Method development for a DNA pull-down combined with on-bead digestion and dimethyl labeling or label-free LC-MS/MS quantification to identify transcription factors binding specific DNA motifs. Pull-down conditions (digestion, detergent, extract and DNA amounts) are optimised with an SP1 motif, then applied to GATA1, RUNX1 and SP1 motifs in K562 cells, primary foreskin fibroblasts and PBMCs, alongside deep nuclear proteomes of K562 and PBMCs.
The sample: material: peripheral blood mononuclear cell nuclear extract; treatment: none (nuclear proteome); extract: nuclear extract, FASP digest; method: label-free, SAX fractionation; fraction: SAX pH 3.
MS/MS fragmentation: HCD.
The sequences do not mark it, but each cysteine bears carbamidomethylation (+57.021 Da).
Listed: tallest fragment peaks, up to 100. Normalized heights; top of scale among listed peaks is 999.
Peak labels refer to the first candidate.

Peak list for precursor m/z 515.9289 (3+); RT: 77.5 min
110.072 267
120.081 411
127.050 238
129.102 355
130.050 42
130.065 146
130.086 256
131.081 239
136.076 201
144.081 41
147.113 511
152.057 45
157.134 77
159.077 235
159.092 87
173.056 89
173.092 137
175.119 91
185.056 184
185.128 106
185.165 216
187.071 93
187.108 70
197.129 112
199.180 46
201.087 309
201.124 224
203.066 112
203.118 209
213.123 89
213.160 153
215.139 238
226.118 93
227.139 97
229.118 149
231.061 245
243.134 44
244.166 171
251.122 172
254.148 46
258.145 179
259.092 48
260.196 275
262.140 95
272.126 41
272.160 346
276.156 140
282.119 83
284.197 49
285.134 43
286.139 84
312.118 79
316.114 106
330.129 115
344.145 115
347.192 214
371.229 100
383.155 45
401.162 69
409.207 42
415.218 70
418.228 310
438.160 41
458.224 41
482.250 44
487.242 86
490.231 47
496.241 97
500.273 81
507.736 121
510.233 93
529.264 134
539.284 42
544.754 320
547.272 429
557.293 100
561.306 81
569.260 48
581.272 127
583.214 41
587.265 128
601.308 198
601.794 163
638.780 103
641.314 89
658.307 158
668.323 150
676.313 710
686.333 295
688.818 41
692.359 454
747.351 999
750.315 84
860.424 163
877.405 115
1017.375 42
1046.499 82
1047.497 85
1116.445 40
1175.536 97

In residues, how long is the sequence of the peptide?
15 residues long.

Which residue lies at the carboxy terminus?
That is lysine (K).

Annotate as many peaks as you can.
y7	747.351
y6	676.313
y1	147.113
y5	547.272
y1-H2O	129.102
b3	272.160
y4	418.228
internal AE	201.087
b7	686.333
y1-NH3	130.086
a2	131.081
internal EI-CO	215.139
b2	159.077
internal VE-CO	201.124
internal LV-CO	185.165
y3	347.192
y2-H2O	258.145
a3	244.166
y6-H2O	658.307
internal LV	213.160
b7-H2O	668.323
internal VE	229.118
y2	276.156
internal AE-CO	173.092
y5-H2O	529.264
internal AEE	330.129
internal AL	185.128
internal EGE	316.114
b6	557.293
b4	371.229
y11	1175.536
internal EG	187.071
y10 iso1	1047.497
internal VEG	286.139
y10	1046.499
b5	500.273
internal AEE-H2O	312.118
internal AL-CO	157.134
internal ALV	284.197
internal EE	259.092
b3-H2O	254.148
internal EI	243.134
b6-H2O	539.284
internal EAA	272.126

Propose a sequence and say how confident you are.
- SALVEGEIAEEAAEK, probability 0.99

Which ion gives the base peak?
m/z 747.351: y7, the last 7 residues (AEEAAEK), charge 1+.

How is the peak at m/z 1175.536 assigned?
The identity of the m/z 1175.536 peak is y11: the last 11 residues (EGEIAEEAAEK), charge 1+.